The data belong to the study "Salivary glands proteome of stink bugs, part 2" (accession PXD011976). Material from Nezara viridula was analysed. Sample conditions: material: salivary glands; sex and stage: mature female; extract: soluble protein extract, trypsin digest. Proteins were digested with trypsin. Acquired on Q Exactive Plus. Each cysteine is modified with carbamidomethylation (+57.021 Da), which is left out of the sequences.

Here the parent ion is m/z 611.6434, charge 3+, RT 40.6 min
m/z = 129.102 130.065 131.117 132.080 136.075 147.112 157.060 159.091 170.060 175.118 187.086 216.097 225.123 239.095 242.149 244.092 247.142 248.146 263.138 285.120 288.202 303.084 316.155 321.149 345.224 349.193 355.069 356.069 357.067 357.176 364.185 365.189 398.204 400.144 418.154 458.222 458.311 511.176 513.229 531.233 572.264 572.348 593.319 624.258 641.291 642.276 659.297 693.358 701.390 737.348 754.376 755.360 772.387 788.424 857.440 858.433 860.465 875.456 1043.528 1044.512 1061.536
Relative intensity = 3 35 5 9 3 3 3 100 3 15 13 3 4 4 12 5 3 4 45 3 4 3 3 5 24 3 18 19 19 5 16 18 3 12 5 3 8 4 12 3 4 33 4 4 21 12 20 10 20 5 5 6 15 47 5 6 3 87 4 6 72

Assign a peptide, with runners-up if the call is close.
LQDTNSIWSSENLGLR
Confidence: 99%

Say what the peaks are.
159.091: immonium W, 875.456: y8, 1061.536: y9, 788.424: y7, 572.348: y5, 345.224: y3, 641.291: b6-H2O, 701.390: y6, 659.297: b6, 175.118: y1, 772.387: b7, 642.276: b6-NH3, 242.149: b2, 458.311: y4, 1044.512: y9-NH3, 858.433: y8-NH3, 755.360: b7-NH3, 244.092: internal-QD, 418.154: internal-DTNS, 754.376: b7-H2O, 357.176: b3, 857.440: y8-H2O, 572.264: b5, 288.202: y2, 1043.528: y9-H2O, 225.123: b2-NH3, 458.222: b4, 216.097: internal-TN